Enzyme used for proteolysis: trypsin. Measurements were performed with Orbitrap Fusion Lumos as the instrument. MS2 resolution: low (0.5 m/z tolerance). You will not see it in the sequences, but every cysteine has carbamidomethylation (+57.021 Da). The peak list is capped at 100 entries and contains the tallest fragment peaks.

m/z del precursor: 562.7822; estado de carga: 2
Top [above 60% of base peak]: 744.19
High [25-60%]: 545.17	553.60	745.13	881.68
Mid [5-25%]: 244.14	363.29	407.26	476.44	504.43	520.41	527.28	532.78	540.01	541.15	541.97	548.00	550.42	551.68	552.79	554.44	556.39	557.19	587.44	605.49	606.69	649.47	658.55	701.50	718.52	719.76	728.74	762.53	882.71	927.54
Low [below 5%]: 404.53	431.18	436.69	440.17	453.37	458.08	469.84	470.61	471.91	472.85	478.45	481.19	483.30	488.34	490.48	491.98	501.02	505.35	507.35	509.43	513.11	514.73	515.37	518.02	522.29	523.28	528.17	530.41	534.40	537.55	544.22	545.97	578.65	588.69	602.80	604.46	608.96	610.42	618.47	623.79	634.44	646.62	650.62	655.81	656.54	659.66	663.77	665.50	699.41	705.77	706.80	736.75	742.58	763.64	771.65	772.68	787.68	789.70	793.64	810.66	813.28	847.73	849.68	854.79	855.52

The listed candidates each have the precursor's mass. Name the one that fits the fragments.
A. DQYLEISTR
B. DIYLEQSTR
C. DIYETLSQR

A - DQYLEISTR.

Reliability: confident, 99%
Labelled peaks: 553.60 is precursor-H2O 2+, 881.68 is y7, 718.52 is y6, 476.44 is y4, 605.49 is y5, 520.41 is b4, 407.26 is b3, 587.44 is y5-H2O, 244.14 is b2, 363.29 is y3, 882.71 is y7 13C, 606.69 is y5 13C, 762.53 is b6, 701.50 is y6-NH3, 649.47 is b5, 763.64 is b6 13C